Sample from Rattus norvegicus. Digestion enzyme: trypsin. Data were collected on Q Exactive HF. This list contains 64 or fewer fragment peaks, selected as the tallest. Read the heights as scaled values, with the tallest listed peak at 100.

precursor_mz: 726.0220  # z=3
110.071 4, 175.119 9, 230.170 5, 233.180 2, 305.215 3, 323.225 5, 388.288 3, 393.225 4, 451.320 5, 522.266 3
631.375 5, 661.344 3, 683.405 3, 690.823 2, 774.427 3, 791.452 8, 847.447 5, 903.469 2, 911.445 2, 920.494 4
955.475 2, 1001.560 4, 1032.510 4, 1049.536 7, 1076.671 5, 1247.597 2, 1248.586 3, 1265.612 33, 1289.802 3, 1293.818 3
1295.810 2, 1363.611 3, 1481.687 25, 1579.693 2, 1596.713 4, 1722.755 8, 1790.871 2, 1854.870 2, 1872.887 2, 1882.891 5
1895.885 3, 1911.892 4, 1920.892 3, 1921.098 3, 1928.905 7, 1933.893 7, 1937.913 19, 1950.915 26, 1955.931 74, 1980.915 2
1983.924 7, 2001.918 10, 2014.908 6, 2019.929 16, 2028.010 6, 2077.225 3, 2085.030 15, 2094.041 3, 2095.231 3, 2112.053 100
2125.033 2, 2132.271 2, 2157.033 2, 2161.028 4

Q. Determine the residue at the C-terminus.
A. R = arginine.

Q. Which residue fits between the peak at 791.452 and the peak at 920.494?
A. Difference 129.042, in line with glutamate (E) (residue mass 129.043).

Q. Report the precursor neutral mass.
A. From (m/z − 1.00728) × 3 we get 2175.044 Da.

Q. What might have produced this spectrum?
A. M(ox)K(tmtpro)DTDSEEEIREAFR, confident, 99%

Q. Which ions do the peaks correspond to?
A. 175.12: y1, 305.22: intact tag, 393.23: y3, 522.27: y4, 631.38: b3-64, 661.34: y5-17, 690.82: y11(2+), 774.43: y6-17, 791.45: y6, 847.45: b5-64, 903.47: y7-17, 911.45: b5, 920.49: y7, 1032.51: y8-17, 1049.54: y8, 1247.60: y10-18, 1248.59: y10-17, 1265.61: y10, 1363.61: y11-17, 1481.69: y12, 1579.69: y13-17, 1596.71: y13, 1790.87: b13-64, 1854.87: b13, 1983.92: b14-18

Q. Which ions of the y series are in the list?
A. y1, y3, y4, y6, y7, y8, y10, y11, y12 and y13.

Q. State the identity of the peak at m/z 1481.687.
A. The ion at m/z 1481.687 is y12, corresponding to the last 12 residues (TDSEEEIREAFR), charge 1+.